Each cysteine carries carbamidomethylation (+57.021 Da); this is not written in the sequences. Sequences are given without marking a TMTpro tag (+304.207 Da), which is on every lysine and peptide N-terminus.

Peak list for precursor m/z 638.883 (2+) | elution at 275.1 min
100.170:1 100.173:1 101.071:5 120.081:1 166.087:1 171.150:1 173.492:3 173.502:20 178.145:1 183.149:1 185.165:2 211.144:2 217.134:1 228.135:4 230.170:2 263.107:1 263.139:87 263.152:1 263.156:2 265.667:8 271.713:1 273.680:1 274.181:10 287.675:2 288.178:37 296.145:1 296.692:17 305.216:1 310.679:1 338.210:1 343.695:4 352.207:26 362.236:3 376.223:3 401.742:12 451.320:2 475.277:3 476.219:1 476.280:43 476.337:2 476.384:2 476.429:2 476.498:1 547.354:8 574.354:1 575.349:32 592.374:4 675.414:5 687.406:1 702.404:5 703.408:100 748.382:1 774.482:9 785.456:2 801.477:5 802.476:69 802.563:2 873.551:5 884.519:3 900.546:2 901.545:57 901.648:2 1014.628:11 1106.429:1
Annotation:
- y1+, 166.087
- y2+, 263.139
- y3+, 376.223
- b1+, 362.236
- b2+, 476.280
- b3+, 575.349
- b4+, 703.408
- b5+, 802.476
- b6+, 901.545
- b7+, 1014.628
- b5-NH3+, 785.456
- b6-NH3+, 884.519
- a3+, 547.354
- a4+, 675.414
- a5+, 774.482
- a6+, 873.551
- internal IP-CO, 183.149
- internal IP, 211.144
- internal VQ, 228.135
- imm Q, 101.071
- imm F, 120.081
- whole tag, 305.216
Candidate peptides: {"GNVQVVIPF": "99%"}
Calculated mass: 1275.7512 Da | Backbone bonds with an ion: 8 of 8 | Source protein: Ubiquitin-like modifier-activating enzyme 1 (Uba1, Q02053) | Species: Mus musculus | Neutral mass: 1275.751 Da | Termini: one end was not made by the enzyme | Order not fixed by the main ion series: none

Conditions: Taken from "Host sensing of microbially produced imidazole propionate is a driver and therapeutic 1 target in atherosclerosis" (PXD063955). Sample from Mus musculus. Digestion: trypsin. Note that the data were acquired on Orbitrap Fusion with HCD fragmentation.